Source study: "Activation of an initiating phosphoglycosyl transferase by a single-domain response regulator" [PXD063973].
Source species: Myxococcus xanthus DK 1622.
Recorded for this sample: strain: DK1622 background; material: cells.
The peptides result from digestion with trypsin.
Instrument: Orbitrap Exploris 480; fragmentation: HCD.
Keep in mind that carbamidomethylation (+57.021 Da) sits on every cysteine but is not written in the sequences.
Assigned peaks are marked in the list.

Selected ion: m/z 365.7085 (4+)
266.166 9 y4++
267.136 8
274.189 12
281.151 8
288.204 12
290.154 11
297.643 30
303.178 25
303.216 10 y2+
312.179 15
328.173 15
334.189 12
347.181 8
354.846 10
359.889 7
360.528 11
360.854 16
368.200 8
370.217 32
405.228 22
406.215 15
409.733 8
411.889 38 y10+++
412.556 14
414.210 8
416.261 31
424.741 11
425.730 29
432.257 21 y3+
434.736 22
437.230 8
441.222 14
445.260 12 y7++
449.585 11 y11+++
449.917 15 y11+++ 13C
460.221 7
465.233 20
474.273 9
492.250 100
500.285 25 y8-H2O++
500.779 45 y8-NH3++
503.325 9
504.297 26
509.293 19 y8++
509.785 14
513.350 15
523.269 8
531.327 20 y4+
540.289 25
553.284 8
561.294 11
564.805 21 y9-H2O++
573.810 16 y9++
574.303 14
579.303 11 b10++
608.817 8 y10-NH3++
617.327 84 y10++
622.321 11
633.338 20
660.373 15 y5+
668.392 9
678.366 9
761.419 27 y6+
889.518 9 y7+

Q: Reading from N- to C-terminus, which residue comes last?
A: Lysine (K).

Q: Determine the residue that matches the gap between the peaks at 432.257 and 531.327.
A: For a gap of 99.070, the match is valine (V), with residue mass 99.068.

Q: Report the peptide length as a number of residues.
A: 12 residues.

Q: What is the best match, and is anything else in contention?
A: LLSEQKTEVERK - very strong, 99%
Looks chimeric with: RGNHEVMVR (3+), giving y2+ 274.189, b3+ 328.173, y3+ 405.228, b4+ 465.233, y4+ 504.297, y5+ 633.338